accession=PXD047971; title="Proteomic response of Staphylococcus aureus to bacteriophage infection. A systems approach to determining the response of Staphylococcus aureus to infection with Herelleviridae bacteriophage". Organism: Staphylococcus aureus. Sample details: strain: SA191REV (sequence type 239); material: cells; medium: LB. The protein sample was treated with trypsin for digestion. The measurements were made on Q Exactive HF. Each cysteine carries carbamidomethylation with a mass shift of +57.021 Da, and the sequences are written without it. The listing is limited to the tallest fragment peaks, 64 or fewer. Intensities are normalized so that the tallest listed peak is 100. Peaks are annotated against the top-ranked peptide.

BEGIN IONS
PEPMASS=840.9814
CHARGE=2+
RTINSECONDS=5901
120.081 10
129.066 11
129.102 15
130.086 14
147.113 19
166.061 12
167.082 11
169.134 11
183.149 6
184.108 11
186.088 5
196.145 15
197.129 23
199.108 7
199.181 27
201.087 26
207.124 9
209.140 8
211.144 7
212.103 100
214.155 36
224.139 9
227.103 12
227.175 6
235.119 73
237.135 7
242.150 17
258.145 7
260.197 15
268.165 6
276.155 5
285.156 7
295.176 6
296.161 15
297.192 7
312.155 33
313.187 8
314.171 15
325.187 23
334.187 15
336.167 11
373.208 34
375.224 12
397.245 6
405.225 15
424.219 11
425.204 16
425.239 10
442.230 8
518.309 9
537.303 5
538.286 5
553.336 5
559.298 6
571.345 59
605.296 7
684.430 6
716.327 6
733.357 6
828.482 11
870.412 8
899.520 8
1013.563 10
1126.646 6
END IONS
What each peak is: 147.113 (y(1)+ +K); 260.197 (y(2)+ +L); 375.224 (y(3)+ +D); 571.345 (y(5)+ +PV); 684.430 (y(6)+ +L); 828.482 (y(8)+ +GS); 899.520 (y(9)+ +A); 1013.563 (y(10)+ +N); 1126.646 (y(11)+ +L); 242.150 (b(2)+ +QI); 313.187 (b(3)+ +A); 442.230 (b(4)+ +E); 129.102 (y(1)-H2O+); 130.086 (y(1)-NH3+); 553.336 (y(5)-H2O+); 224.139 (b(2)-H2O+); 295.176 (b(3)-H2O+); 296.161 (b(3)-NH3+); 424.219 (b(4)-H2O+); 425.204 (b(4)-NH3+); 537.303 (b(5)-H2O+); 538.286 (b(5)-NH3+); 214.155 (a(2)+); 258.145 (int GSL); 312.155 (int PVD); 314.171 (int IAE); 397.245 (int SLPV); 425.239 (int LPVD)
Shortlist:
1. QIAELLNAGSLPVDLK	99%
Monoisotopic mass: 1679.9458 Da
Mass error: +1.5 ppm
Intensity explained: 41%
Apparently also in the isolation window: LLPNIPHVAIFDTAFHQTMPEK, charge 3, m/z 840.44; its peaks: 227.175 (b(2)+); 276.155 (y(2)+); 373.208 (y(3)+); 605.296 (y(5)+); 733.357 (y(6)+); 870.412 (y(7)+)